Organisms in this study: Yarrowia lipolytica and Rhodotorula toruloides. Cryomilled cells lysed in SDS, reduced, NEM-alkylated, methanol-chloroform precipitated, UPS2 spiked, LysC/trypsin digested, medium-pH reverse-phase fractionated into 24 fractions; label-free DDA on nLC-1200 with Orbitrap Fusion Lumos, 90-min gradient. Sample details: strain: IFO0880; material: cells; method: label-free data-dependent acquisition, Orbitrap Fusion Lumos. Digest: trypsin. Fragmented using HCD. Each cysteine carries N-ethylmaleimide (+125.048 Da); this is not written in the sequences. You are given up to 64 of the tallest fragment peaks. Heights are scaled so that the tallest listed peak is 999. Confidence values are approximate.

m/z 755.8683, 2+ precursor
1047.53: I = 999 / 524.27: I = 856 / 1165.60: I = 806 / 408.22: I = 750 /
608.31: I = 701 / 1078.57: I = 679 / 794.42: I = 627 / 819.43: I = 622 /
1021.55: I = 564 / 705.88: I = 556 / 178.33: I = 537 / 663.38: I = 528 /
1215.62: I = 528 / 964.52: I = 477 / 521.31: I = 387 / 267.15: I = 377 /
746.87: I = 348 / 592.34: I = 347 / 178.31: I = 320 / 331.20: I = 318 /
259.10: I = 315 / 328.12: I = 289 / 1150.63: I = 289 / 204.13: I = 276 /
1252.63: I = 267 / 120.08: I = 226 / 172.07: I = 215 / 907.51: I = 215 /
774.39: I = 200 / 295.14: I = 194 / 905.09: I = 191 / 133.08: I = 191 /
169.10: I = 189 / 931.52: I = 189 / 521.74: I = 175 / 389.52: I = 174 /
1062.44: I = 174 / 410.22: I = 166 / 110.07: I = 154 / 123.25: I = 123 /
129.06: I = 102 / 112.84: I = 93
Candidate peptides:
1) GNSSSGGGLMAALGFGK, confident, 99%
Modified residues: none; Theoretical neutral mass: 1509.7246 Da; Precursor mass error: -1.7 ppm; Matched intensity: 46%; Bond coverage: 13 of 16
Annotated peaks:
1047.53: I = 999 n/a / 524.27: I = 856 n/a / 1165.60: I = 806 y13 / 408.22: I = 750 y4 /
608.31: I = 701 n/a / 1078.57: I = 679 y12 / 794.42: I = 627 y8 / 819.43: I = 622 n/a /
1021.55: I = 564 y11 / 705.88: I = 556 n/a / 178.33: I = 537 n/a / 663.38: I = 528 y7 /
1215.62: I = 528 n/a / 964.52: I = 477 y10 / 521.31: I = 387 y5 / 267.15: I = 377 n/a /
746.87: I = 348 precursor-H2O^2 / 592.34: I = 347 y6 / 178.31: I = 320 n/a / 331.20: I = 318 n/a /
259.10: I = 315 b3 / 328.12: I = 289 b4-H2O / 1150.63: I = 289 n/a / 204.13: I = 276 y2 /
1252.63: I = 267 y14 / 120.08: I = 226 F immonium / 172.07: I = 215 b2 / 907.51: I = 215 y9 /
774.39: I = 200 n/a / 295.14: I = 194 n/a / 905.09: I = 191 n/a / 133.08: I = 191 n/a /
169.10: I = 189 n/a / 931.52: I = 189 n/a / 521.74: I = 175 n/a / 389.52: I = 174 n/a /
1062.44: I = 174 n/a / 410.22: I = 166 n/a / 110.07: I = 154 n/a / 123.25: I = 123 n/a /
129.06: I = 102 n/a / 112.84: I = 93 n/a